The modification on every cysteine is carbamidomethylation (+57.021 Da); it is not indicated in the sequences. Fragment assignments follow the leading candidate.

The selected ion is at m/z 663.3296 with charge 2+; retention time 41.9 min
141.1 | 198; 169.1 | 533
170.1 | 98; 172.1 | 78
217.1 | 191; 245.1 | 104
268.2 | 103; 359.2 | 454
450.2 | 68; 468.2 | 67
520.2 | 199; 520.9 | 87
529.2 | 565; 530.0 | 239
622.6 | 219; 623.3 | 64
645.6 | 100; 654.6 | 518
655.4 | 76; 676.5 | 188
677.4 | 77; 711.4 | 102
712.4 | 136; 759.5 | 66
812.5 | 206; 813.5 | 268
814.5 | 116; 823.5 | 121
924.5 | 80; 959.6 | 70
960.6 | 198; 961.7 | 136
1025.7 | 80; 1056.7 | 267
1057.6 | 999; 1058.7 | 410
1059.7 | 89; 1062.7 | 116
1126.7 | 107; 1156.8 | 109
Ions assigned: 359.2 is y3; 529.2 is y5; 676.5 is y6; 823.5 is y7; 924.5 is y8; 1025.7 is y9; 1126.7 is y10; 245.1 is y2-17; 172.1 is a2; 654.6 is parent-18^2; 677.4 is y6 iso1
Peptide matches: {"QATTTM(ox)FGLPSR": "low", "QATTTM(ox)FGIPSR": "low"}
Leucine and isoleucine cannot be told apart here.

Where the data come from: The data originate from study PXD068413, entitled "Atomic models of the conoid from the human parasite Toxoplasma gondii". Sample from Toxoplasma gondii. Isolated conoid preparation run on 12% Bis-Tris SDS-PAGE, lanes cut into three sections and pooled, in-gel trypsin digestion; 2 h gradient on C18 CSH nanocolumn, Orbitrap Eclipse OT-IT-HCD. Proteolysis: trypsin. The instrument in this experiment was Orbitrap Eclipse. Low-resolution MS/MS; allow 0.5 m/z on fragment masses.